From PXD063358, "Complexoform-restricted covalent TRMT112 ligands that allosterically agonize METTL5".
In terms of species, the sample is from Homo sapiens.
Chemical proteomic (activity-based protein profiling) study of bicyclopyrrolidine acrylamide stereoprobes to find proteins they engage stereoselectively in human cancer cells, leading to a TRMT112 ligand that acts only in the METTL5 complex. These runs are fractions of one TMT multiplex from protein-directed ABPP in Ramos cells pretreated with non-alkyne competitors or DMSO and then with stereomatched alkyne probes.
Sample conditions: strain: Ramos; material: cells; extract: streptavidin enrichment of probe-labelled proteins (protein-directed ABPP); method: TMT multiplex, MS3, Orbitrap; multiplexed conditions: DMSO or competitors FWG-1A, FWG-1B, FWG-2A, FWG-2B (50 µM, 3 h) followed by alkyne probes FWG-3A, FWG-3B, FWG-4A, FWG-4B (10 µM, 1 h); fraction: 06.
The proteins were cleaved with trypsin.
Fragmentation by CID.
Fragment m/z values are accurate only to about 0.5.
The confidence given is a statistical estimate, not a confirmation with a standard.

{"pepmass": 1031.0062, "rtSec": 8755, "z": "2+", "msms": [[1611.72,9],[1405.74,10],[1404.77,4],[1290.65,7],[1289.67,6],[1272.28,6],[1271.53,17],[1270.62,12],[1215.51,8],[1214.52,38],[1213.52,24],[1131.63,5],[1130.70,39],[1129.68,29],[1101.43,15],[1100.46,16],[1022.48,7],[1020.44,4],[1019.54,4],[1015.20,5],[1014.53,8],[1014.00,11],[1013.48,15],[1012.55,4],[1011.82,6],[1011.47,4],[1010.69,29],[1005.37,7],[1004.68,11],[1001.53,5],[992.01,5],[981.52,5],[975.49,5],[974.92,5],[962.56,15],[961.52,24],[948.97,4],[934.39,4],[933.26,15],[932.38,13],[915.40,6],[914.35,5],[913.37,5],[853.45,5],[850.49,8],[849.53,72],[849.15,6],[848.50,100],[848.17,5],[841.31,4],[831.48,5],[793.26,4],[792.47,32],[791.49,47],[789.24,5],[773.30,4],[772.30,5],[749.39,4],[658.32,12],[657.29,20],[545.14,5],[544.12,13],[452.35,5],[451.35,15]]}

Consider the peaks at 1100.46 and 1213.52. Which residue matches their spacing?
Spacing 113.06 -> leucine or isoleucine (L/I), residue mass 113.08.

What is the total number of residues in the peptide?
Residue count: 15.

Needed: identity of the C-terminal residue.
Lysine [K].

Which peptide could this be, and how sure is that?
[Acetyl]-AEDWLDC[Carbamidomethyl]PALGPGWK[TMTpro]
Probability correct: 99%
Next best: none in contention

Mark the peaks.
451.35: y1
791.49: y4
848.50: y5
961.52: y6
1129.68: y8
1289.67: y9
1404.77: y10
544.12: b4
657.29: b5
772.30: b6
932.38: b7
1100.46: b9
1213.52: b10
1270.62: b11
831.48: y5-NH3
452.35: y1 iso1
545.14: b4 iso1
962.56: y6 iso1

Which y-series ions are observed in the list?
y1, y4, y5, y6, y8, y9 and y10.

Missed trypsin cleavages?
No missed cleavages.

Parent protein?
Methyl-CpG-binding domain protein 1 (MBD1, Q9UIS9), residues 2 to 16.